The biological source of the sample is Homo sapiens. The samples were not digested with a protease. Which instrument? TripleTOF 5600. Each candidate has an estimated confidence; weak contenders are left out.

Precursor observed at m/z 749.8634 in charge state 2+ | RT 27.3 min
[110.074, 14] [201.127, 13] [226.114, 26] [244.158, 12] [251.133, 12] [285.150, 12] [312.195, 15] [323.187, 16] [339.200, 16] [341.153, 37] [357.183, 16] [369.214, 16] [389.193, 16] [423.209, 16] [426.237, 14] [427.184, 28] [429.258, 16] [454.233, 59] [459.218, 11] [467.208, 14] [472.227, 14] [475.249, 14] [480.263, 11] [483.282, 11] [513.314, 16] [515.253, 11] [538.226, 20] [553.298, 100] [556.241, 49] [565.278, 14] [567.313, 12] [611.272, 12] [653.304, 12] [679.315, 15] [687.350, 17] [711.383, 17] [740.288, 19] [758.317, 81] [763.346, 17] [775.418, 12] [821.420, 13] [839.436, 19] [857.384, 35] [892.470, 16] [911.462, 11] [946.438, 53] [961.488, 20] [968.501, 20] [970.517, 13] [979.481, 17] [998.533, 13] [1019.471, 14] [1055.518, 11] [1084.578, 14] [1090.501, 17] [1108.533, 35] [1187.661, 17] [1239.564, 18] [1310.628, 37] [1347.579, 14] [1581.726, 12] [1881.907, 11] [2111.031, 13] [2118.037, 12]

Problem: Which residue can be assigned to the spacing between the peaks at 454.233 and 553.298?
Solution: Spacing 99.065 -> valine (V), residue mass 99.068.

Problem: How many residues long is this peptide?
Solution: It contains 16 residues.

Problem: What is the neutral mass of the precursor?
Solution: The m/z less the proton mass (1.00728), all multiplied by 2, is 1497.712 Da.

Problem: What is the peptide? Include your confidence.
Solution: {"DPQLVPGGGASEMAVA": "confident"}

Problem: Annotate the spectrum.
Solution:
341.153,b3
426.237,a4
454.233,b4
553.298,b5
821.420,b9
892.470,b10
946.438,y11
961.488,b11-H2O
979.481,b11
1090.501,b12-H2O
1108.533,b12
1239.564,b13
1310.628,b14